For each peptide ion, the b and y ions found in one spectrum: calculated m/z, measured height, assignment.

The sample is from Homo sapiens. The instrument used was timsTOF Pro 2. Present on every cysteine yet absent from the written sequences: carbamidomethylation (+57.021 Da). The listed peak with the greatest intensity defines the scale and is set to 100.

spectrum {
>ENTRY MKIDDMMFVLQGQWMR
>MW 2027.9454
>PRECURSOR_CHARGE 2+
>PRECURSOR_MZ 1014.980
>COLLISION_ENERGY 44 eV
mass;Abund;annotation
260.14;33;b2
306.16;26;y2
373.23;11;b3
488.25;35;b4
492.24;62;y3
603.28;100;b5
620.30;23;y4
677.32;32;y5
734.32;64;b6
805.38;26;y6
865.36;63;b7
918.46;54;y7
1012.43;79;b8
1017.53;88;y8
1111.50;34;b9
1164.60;52;y9
1224.58;34;b10
1295.64;49;y10
1352.64;24;b11
1409.66;37;b12
1426.68;25;y11
1541.71;12;y12
1656.73;24;y13
}

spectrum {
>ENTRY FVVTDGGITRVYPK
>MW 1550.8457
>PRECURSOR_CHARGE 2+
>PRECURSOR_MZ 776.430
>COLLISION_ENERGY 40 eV
mass;Abund;annotation
244.17;74;y2
247.14;92;b2
346.21;63;b3
407.23;66;y3
447.26;55;b4
562.29;100;b5
662.40;16;y5
763.45;16;y6
876.53;63;y7
933.55;53;y8
990.57;21;y9
1046.56;89;b10
1105.60;39;y10
1145.63;66;b11
1206.65;61;y11
1305.72;42;y12
1308.69;24;b12
}

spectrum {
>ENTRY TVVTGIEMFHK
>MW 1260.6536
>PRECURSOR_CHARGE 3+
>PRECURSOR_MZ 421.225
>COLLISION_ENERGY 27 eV
mass;Abund;annotation
284.17;56;y2
401.24;100;b4
431.24;92;y3
562.28;48;y4
691.32;58;y5
804.41;20;y6
861.43;48;y7
962.48;20;y8
}

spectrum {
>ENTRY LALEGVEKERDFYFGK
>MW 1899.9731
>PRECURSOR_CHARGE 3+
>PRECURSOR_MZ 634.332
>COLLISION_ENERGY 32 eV
mass;Abund;annotation
298.21;55;b3
351.20;100;y3
485.27;10;b9++
595.30;44;y9++
659.82;33;y10++
661.33;22;y5
709.36;50;y11++
712.39;20;b7
737.87;33;y12++
802.39;61;y13++
858.93;19;y14++
894.45;37;y15++
932.46;46;y7
969.53;9;b9
1189.60;22;y9
}

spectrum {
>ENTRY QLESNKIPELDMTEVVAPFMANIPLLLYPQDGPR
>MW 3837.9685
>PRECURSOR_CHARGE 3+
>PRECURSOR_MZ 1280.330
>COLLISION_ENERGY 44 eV
mass;Abund;annotation
371.19;20;b3
444.22;50;y4
634.85;32;y11++
669.33;51;y6
691.40;48;y12++
700.36;49;b6
813.45;20;b7
814.90;10;b14++
832.39;40;y7
913.96;41;b16++
945.48;19;y8
949.48;50;b17++
971.52;9;y17++
1007.03;9;y18++
1058.56;32;y9
1171.65;45;y10
1229.60;11;b22++
1268.70;48;y11
1286.15;100;b23++
1286.67;50;y23++
1344.18;41;y24++
1381.78;20;y12
1391.21;22;b25++
1447.76;24;b26++
1495.83;56;y13
1504.30;10;b27++
1513.77;11;y27++
1585.83;18;b28++
}

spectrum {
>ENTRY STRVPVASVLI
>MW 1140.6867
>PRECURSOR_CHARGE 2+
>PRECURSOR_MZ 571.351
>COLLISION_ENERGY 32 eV
mass;Abund;annotation
245.19;33;y2
345.19;52;b3
444.26;38;b4
640.38;52;b6
711.41;54;b7
798.45;20;b8
897.52;100;b9
1010.60;95;b10
}

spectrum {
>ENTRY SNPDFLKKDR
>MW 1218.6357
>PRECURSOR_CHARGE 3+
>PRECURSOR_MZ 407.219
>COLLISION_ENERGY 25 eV
mass;Abund;annotation
175.12;19;y1
273.67;35;y4++
290.15;24;y2
330.21;29;y5++
403.75;44;y6++
418.24;39;y3
461.26;87;y7++
509.79;100;y8++
546.34;80;y4
659.42;30;y5
806.49;25;y6
921.52;22;y7
}

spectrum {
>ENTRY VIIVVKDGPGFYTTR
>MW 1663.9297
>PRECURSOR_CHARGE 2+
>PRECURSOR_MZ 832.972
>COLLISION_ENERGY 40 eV
mass;Abund;annotation
213.16;88;b2
276.17;13;y2
326.24;67;b3
377.21;74;y3
425.31;100;b4
524.38;16;b5
540.28;39;y4
652.48;36;b6
687.35;49;y5
744.37;57;y6
767.50;47;b7
824.52;34;b8
841.42;71;y7
898.44;79;y8
1013.47;33;y9
1141.56;53;y10
1240.63;17;y11
1339.70;13;y12
1452.78;13;y13
}

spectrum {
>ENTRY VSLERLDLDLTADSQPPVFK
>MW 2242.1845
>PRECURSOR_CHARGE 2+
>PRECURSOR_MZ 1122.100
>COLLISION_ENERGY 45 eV
mass;Abund;annotation
294.18;92;y2
490.30;64;y4
587.36;31;y5
802.45;33;y7
988.51;28;y9
1041.56;67;b9
1089.56;31;y10
1202.64;100;y11
1441.75;75;b13
1656.84;61;b15
}

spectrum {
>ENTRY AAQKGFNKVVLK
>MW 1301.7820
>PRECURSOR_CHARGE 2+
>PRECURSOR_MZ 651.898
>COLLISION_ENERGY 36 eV
mass;Abund;annotation
260.20;94;y2
359.27;21;y3
458.33;100;y4
603.32;92;b6
904.56;62;y8
1032.66;75;y9
1043.60;19;b10
}

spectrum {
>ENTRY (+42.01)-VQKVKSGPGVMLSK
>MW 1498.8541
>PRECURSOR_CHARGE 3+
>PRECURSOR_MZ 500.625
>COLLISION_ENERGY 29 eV
mass;Abund;annotation
317.68;48;y6++
394.72;49;y8++
438.24;60;y9++
478.27;24;y4
511.80;24;b10++
577.32;22;b11++
634.36;29;y6
731.41;29;y7
769.46;6;b7
788.43;100;y8
1022.60;23;b10
}